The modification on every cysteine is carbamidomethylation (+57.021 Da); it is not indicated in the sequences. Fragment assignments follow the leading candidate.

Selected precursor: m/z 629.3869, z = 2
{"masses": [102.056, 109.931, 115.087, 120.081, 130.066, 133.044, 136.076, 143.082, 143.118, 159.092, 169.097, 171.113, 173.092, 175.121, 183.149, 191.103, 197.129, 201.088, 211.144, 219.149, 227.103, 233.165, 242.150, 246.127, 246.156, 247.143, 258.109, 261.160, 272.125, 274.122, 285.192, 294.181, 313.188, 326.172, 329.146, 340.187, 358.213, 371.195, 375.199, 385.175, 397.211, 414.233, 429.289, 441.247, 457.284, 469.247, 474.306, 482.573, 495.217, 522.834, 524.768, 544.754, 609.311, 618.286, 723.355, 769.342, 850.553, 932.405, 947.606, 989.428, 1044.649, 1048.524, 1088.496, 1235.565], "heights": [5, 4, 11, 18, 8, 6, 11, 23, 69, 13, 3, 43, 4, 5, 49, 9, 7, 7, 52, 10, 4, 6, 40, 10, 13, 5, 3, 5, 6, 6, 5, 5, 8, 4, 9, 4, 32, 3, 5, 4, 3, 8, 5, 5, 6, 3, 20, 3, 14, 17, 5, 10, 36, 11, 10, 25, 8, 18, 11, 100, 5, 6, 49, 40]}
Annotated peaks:
115.087	a_2
143.082	b_2
175.121	y_1
474.306	y_9++
522.834	y_10++
850.553	y_8
947.606	y_9
Peptide: AAAPPPVLVAVPR
Reliability: probable
Modified residues: none | Formula: C59H100N16O14 | Mass error: -1.0 ppm | Share of listed intensity explained: 10% | Backbone bonds with an ion: 5 of 12 | Organism: Gallus gallus | Order not shown by the fragments: P6-P12

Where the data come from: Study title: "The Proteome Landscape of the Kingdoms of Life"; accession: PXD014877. Experimental condition: organism: Gallus gallus; fraction: high-pH fraction 7. Peptides were generated by digestion with trypsin. The instrument was Q Exactive, and the fragmentation method was HCD.